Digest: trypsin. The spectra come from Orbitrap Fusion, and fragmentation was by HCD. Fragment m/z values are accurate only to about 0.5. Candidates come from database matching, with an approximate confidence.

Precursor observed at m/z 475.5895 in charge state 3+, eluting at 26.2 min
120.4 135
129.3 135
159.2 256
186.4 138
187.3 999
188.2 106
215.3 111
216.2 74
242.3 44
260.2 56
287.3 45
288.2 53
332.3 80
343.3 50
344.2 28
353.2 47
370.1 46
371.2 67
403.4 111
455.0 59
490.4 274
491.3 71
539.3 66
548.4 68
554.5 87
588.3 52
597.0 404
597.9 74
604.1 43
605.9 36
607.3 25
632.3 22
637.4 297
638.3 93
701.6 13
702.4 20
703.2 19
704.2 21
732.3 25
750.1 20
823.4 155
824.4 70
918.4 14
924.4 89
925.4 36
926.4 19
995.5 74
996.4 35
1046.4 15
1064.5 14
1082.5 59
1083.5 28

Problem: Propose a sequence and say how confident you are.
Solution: TIQSATWFSAGKK
Assignment confidence: 0.99

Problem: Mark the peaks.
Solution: F immonium 120.4 | W immonium 159.2 | a2+ 187.3 | b2+ 215.3 | y3+ 332.3 | b3+ 343.3 | y4+ 403.4 | y5+ 490.4 | y5+ isotope 491.3 | y11-H2O++ 597.0 | y11++ 605.9 | y6+ 637.4 | y6+ isotope 638.3 | y7+ 823.4 | y7+ isotope 824.4 | y8+ 924.4 | y8+ isotope 925.4 | y9+ 995.5 | y9+ isotope 996.4 | y10+ 1082.5 | y10+ isotope 1083.5

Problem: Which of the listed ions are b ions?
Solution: b2 and b3.

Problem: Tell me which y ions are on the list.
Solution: y3, y4, y5, y6, y7, y8, y9, y10 and y11.

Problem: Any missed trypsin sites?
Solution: Yes: after K12 (1 in all).